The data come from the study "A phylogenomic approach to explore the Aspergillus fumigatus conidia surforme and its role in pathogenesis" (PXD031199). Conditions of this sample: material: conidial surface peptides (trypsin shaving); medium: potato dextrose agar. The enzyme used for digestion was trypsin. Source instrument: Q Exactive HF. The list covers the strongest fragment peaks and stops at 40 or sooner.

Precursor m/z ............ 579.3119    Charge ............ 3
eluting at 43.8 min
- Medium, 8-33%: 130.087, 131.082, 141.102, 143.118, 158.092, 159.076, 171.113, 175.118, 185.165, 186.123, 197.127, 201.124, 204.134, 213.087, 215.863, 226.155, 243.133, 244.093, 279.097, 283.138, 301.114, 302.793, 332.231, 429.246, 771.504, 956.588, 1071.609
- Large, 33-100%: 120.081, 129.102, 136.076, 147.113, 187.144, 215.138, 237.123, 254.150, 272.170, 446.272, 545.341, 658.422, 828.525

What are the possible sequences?
  GTIETYDQGLIVNGKK, 99%

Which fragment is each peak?
  129.10 y1-18
  130.09 y1-17
  131.08 a2
  136.08 immonium Y
  143.12 int(GL-28)
  147.11 y1
  159.08 b2
  171.11 int(GL)
  186.12 int(GK)
  187.14 int(TI-28)
  197.13 int(TI-18)
  215.14 int(TI)
  243.13 int(IE)
  244.09 int(DQ)
  254.15 b3-18
  279.10 int(YD)
  301.11 int(DQG)
  332.23 y3
  429.25 y4-17
  446.27 y4
  545.34 y5
  658.42 y6
  771.50 y7
  828.53 y8
  956.59 y9
  1071.61 y10

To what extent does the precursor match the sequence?
Computed m/z 579.3123, giving -0.8 ppm error.

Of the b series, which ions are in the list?
b2.

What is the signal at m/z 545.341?
m/z 545.341 represents y5, namely the last 5 residues (VNGKK), charge 1+.